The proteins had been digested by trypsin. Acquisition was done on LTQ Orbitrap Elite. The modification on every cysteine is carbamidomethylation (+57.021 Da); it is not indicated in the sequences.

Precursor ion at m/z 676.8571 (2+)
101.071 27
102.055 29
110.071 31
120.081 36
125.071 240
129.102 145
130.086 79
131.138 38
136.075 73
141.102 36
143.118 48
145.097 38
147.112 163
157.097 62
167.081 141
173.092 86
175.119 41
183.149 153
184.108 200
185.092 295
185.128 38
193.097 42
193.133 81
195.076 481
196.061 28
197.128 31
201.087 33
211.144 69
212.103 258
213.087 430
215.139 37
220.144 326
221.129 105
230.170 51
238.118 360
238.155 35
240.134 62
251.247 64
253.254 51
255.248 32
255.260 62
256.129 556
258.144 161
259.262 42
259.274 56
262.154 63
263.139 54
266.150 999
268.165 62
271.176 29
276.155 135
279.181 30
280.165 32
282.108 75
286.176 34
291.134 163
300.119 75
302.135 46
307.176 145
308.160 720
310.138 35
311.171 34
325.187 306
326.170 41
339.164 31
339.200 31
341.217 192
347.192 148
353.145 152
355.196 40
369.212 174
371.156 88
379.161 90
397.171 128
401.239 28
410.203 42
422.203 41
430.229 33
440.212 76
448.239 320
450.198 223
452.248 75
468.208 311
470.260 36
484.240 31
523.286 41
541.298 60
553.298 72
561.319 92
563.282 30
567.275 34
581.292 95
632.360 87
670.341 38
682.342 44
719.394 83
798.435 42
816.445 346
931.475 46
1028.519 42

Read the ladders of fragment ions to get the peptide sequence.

A neutral mass of 1351.700 Da follows from the precursor at m/z 676.8571 with charge 2+.

y series (read from the C-terminus; start 19.018, water plus a proton):
y1 147.112: +128.094 = K
y2 276.155: +129.043 = E
y3 347.192: +71.037 = A
y4 448.239: +101.047 = T
y5 561.319: +113.080 = L/I
y6 632.360: +71.041 = A
y7 719.394: +87.034 = S
y8 816.445: +97.051 = P
y9 931.475: +115.030 = D
y10 1028.519: +97.044 = P
Step from the last y ion to MH+: 324.19 = a stretch of undetermined residues

b ions read from the N-terminal end; the starting point is a proton (1.007):
b2 212.103: +211.096 = a gap (could be N + P, in either order)
b3 325.187: +113.084 = L/I

That gives (211.096 Da)LPDPSALTAEK; these steps do not settle the rest. Mass does not tell L from I, so L stands for either.

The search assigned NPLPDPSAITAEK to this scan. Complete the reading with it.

The gap of 211.096 is NP, calculated 211.096.
The peptide's calculated mass is 1351.698 Da.

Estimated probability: 0.99
Marked peaks: 102.055 -> E immonium; 129.102 -> y1-H2O; 130.086 -> y1-NH3; 147.112 -> y1; 184.108 -> a2; 195.076 -> b2-NH3; 212.103 -> b2; 238.118 -> int. PSA-H2O; 256.129 -> int. PSA; 258.144 -> y2-H2O; 268.165 -> int. AIT-H2O; 276.155 -> y2; 282.108 -> int. DPS-H2O; 286.176 -> int. AIT; 300.119 -> int. DPS; 302.135 -> int. TAE; 307.176 -> b3-H2O; 308.160 -> b3-NH3; 310.138 -> int. PDP; 325.187 -> b3; 326.170 -> int. LPD; 347.192 -> y3; 369.212 -> int. PSAI; 371.156 -> int. DPSA; 397.171 -> int. PDPS; 430.229 -> y4-H2O; 448.239 -> y4; 468.208 -> int. PDPSA; 470.260 -> int. PSAIT; 541.298 -> int. PSAITA; 561.319 -> y5; 581.292 -> int. PDPSAI; 632.360 -> y6; 719.394 -> y7; 798.435 -> y8-H2O; 816.445 -> y8; 931.475 -> y9; 1028.519 -> y10